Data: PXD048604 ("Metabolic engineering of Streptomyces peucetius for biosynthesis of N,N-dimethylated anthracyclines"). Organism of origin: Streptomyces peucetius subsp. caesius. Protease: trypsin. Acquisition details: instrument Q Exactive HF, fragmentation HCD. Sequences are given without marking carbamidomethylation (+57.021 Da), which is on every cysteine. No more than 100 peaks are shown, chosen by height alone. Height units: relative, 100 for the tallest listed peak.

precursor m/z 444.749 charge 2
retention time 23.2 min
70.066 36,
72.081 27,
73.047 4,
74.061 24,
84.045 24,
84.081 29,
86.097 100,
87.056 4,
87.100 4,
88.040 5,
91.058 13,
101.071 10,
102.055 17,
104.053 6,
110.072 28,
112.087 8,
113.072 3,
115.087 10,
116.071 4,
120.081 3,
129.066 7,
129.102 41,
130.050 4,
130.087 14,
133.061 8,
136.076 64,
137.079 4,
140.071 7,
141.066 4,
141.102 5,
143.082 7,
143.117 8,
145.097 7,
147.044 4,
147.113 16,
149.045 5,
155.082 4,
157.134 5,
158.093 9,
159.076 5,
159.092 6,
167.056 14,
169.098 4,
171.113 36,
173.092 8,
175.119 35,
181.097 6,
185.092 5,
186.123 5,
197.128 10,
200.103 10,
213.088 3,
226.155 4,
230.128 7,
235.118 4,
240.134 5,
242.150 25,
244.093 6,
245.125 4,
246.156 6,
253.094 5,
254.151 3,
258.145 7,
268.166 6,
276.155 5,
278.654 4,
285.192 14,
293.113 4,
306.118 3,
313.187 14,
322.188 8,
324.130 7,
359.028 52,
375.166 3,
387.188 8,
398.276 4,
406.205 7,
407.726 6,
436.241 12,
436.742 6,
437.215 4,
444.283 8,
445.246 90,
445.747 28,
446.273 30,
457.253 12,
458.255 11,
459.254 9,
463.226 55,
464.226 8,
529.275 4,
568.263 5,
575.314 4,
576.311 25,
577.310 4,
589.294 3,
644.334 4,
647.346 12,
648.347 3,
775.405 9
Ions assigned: 175.12 y1 +R, 406.21 y4 +SGS, 463.23 y5 +G, 576.31 y6 +L, 647.35 y7 +A, 775.41 y9 +GA, 171.11 b2 +LG, 242.15 b3 +A, 313.19 b4 +A, 158.09 y1-NH3, 245.13 y2-NH3, 143.12 a2, 285.19 a4, 200.10 internal GAA, 240.13 internal LGS-H2O, 258.15 internal LGS, 86.10 L/I immonium, 112.09 R-NH3 immonium, 87.10 L/I immonium 13C, 464.23 y5 13C, 577.31 y6 13C, 648.35 y7 13C
Likeliest peptide: LGAALGSGSR
Conf.: 0.99
Modifications: none | Share of listed intensity explained: 31% | Backbone bonds with an ion: 7 of 9 | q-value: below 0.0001 | Neutral mass: 887.483 Da | Residues whose order the peaks leave open: S7-S9